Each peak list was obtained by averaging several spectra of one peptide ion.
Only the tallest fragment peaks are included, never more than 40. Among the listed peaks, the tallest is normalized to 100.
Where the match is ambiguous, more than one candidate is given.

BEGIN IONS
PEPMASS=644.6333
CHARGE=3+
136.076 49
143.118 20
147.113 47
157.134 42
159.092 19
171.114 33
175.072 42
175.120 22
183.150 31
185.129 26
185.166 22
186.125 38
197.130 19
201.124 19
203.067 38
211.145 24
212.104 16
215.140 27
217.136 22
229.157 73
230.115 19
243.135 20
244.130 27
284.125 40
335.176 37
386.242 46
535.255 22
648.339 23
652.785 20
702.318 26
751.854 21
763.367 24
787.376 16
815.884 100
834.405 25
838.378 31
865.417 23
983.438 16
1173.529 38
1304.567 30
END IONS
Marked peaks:
* 147.113 = y1 +K
* 335.176 = y3 +GM
* 535.255 = y5 +AE
* 648.339 = y6 +L
* 1173.529 = y11
* 1304.567 = y12 +M
* 652.785 = y12^2
* 702.318 = y13^2 +V
* 751.854 = y14^2 +V
* 787.376 = y15^2 +A
* 815.884 = y16^2 +G
* 865.417 = y17^2 +V
* 203.067 = b2 +DS
* 838.378 = y8-H2O
* 284.125 = b3-H2O
* 175.072 = a2
* 143.118 = int AV-CO
* 157.134 = int LA-CO
* 171.114 = int AV
* 185.129 = int LA
* 244.130 = int SVG
* 136.076 = imm. Y
Sequence: DSVGAVVMGPYADLAEGMK with a sodium ion in place of a proton (+21.982 Da) (unlocalised)
How sure: very strong, 99%
Protein match: ATP synthase subunit alpha (atpA, P0ABB0)
Location: 69-87

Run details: Sample from Escherichia coli. How were the ions fragmented? By HCD.